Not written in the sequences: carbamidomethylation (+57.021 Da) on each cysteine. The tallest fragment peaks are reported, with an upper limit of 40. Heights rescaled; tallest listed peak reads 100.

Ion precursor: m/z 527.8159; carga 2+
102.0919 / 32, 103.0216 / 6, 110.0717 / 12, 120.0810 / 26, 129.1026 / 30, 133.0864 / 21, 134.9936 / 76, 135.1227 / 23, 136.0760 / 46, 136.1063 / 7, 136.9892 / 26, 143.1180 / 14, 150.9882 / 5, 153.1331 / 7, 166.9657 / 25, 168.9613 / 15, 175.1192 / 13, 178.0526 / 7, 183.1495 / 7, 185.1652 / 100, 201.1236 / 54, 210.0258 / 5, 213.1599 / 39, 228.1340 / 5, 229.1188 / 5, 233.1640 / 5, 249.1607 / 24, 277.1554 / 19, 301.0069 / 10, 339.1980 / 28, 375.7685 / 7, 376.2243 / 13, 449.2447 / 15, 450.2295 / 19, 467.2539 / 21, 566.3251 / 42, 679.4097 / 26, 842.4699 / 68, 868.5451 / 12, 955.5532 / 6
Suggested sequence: VLYLVQGEK[Label:13C(6)]
Confidence: 99%
Next best: nothing close
Molecular formula: C43[13C]6H81N11O14 | Error: +0.6 ppm | Intensity explained: 55% | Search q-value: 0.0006 | Protein match: Dynactin subunit 4 (Dctn4, Q8CBY8) | Protein positions: 10-18 | Taxon: Mus musculus | Measured neutral mass: 1053.617 Da | Residues whose order the peaks leave open: G7-E8
Labelled peaks: a2 (185.1652) | y7 (842.4699) | imm Y (136.0760) | y5 (566.3251) | b2 (213.1599) | y3 (339.1980) | y6 (679.4097) | LY-CO internal (249.1607) | y1-H2O (135.1227) | y4 (467.2539) | y4-NH3 (450.2295) | LY internal (277.1554) | y4-H2O (449.2447) | b3 (376.2243) | y1 (153.1331) | y1-NH3 (136.1063) | y8 (955.5532) | VQ internal (228.1340)

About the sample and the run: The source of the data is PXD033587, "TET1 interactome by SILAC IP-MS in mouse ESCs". The sample is from Mus musculus. The sample: material: embryonic stem cells; silac mix: Tet1 FLAG IP (light) vs empty vector IP (heavy). Proteolytic enzyme: trypsin. The mass spectrometer used was LTQ Orbitrap Velos, with HCD as the fragmentation method.